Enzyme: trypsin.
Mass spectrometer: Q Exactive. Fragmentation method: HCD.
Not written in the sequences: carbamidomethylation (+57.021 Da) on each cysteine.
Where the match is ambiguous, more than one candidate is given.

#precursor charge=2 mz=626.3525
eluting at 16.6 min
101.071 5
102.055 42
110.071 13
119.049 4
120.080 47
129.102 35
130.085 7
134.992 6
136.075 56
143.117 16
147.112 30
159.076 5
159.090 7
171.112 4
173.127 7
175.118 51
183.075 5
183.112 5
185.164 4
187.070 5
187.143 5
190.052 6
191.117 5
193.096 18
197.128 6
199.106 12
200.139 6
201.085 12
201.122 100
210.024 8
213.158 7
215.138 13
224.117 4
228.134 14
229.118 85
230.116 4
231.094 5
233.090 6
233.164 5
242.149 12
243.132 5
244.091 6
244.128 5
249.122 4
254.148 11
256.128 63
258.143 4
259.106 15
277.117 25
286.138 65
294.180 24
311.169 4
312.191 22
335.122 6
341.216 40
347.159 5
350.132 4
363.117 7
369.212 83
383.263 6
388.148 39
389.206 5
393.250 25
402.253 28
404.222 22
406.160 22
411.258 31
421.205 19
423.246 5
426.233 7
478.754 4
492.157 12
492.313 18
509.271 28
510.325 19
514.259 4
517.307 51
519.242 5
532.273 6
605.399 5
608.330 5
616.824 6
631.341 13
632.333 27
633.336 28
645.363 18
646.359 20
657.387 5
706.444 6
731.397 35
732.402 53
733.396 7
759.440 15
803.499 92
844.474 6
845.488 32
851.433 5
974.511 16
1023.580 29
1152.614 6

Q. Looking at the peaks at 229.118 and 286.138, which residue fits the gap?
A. The spacing of 57.020 matches glycine (G), whose residue mass is 57.021.

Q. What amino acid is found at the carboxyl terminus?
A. The residue is lysine (K).

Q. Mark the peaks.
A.
120.080  Imm-F
129.102  y1-18
130.085  y1-17
136.075  Imm-Y
147.112  y1
201.122  a2
229.118  b2
258.143  a3
286.138  b3
294.180  y2
312.191  int. PTL
350.132  int. Q(deam)GY
393.250  y3
402.253  y7^2+
411.258  int. PTLV
492.313  y4
510.325  int. PTLVV
605.399  y5
706.444  y6
803.499  y7
1023.580  y9
1152.614  y10

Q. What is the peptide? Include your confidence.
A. VQ(deam)GYPTLVVFK, 0.99